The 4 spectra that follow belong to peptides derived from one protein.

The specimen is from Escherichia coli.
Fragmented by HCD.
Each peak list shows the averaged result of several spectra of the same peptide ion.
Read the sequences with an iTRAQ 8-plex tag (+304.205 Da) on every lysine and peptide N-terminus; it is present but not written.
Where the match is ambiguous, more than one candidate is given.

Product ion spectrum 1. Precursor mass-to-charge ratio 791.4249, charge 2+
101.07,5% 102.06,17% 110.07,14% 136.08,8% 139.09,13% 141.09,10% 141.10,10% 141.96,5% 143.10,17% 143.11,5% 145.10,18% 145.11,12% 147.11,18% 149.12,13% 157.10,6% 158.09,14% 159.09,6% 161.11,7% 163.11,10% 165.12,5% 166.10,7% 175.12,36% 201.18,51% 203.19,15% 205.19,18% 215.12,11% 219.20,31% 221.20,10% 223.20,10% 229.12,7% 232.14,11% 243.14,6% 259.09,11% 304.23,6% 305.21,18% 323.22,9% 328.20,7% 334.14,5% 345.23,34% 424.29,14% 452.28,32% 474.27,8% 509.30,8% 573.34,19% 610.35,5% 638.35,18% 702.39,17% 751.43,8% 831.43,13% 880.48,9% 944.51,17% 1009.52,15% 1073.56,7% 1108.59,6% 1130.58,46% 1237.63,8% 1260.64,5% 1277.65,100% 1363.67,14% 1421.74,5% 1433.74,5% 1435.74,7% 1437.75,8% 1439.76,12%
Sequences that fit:
1. FGEIEEVELGR	0.99
Marked peaks:
  175.12 y1
  232.14 y2
  345.23 y3
  474.27 y4
  573.34 y5
  702.39 y6
  831.43 y7
  944.51 y8
  1073.56 y9
  1130.58 y10
  452.28 b1
  509.30 b2
  638.35 b3
  751.43 b4
  880.48 b5
  1009.52 b6
  1108.59 b7
  1237.63 b8
  158.09 y1-NH3
  215.12 y2-NH3
  328.20 y3-NH3
  424.29 a1
  610.35 a3
  102.06 Imm-E
  305.21 intact tag

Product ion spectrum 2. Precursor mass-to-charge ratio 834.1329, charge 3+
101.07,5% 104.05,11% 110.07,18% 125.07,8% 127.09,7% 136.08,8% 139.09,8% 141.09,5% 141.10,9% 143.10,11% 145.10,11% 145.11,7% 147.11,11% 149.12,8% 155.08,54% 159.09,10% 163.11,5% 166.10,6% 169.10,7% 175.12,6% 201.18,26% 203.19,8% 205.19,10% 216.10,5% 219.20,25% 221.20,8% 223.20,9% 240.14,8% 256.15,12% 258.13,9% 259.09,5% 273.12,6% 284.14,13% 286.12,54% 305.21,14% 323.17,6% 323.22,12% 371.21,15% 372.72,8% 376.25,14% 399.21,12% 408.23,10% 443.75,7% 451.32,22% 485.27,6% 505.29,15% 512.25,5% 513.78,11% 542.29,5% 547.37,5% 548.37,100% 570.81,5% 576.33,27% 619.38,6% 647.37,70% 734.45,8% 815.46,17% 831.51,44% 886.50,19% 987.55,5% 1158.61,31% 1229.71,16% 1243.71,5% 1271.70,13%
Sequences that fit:
1. AEAAPAATGGGIPGMLPWPK	0.99
Marked peaks:
  451.32 y1
  548.37 y2
  734.45 y3
  831.51 y4
  1229.71 y8
  376.25 b1
  505.29 b2
  576.33 b3
  647.37 b4
  815.46 b6
  886.50 b7
  987.55 b8
  1158.61 b11
  1271.70 b12
  619.38 a4
  1243.71 a12
  127.09 PG-CO internal
  141.10 AP-CO internal
  155.08 PG internal
  169.10 AP internal
  216.10 TGG internal
  240.14 AAP internal
  256.15 PW-CO internal
  273.12 TGGG internal
  284.14 PW internal
  286.12 PGM internal
  399.21 IPGM internal
  104.05 Imm-M
  159.09 Imm-W
  305.21 intact tag

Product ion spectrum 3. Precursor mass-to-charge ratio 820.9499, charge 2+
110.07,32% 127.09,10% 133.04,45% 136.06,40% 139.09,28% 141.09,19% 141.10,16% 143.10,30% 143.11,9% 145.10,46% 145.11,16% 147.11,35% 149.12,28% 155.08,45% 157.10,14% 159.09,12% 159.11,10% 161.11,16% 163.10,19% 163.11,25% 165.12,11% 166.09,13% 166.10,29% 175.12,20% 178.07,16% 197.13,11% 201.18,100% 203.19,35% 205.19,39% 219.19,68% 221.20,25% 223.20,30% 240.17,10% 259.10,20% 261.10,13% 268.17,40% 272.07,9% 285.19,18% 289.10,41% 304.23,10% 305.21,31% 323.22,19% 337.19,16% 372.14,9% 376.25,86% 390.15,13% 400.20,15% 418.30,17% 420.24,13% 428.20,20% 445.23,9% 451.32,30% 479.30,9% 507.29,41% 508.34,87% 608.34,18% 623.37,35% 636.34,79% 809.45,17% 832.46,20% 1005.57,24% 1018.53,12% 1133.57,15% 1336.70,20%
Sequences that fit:
1. AMEPVWN(deam)GK	0.99
Marked peaks:
  451.32 y1
  508.34 y2
  623.37 y3
  809.45 y4
  1005.57 y6
  376.25 b1
  507.29 b2
  636.34 b3
  832.46 b5
  1018.53 b6
  1133.57 b7
  479.30 a2
  608.34 a3
  159.09 Imm-W
  305.21 intact tag

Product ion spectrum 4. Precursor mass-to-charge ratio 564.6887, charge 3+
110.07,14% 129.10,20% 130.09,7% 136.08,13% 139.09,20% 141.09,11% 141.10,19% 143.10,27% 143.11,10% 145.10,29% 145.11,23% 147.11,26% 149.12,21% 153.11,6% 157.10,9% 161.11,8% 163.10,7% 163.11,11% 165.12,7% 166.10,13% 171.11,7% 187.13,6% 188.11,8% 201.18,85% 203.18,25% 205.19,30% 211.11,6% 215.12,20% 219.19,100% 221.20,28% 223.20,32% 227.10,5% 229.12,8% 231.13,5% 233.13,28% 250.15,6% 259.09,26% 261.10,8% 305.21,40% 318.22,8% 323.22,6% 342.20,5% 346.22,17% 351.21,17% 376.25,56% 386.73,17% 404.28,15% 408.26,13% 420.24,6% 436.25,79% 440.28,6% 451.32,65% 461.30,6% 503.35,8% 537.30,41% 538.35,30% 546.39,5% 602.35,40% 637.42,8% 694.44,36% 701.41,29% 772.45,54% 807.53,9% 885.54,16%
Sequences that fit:
1. APEVAILGVSK	0.99
Marked peaks:
  451.32 y1
  538.35 y2
  637.42 y3
  694.44 y4
  807.53 y5
  376.25 b1
  602.35 b3
  701.41 b4
  772.45 b5
  885.54 b6
  305.21 intact tag

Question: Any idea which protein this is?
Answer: Dihydrolipoyllysine-residue acetyltransferase component of pyruvate dehydrogenase complex (aceF, P06959).

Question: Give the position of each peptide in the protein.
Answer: AEAAPAATGGGIPGMLPWPK (372-391), FGEIEEVELGR (397-407), APEVAILGVSK (567-577), AMEPVWNGK (579-587).

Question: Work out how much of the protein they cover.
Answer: Together they cover 51 out of 630 residues (8%).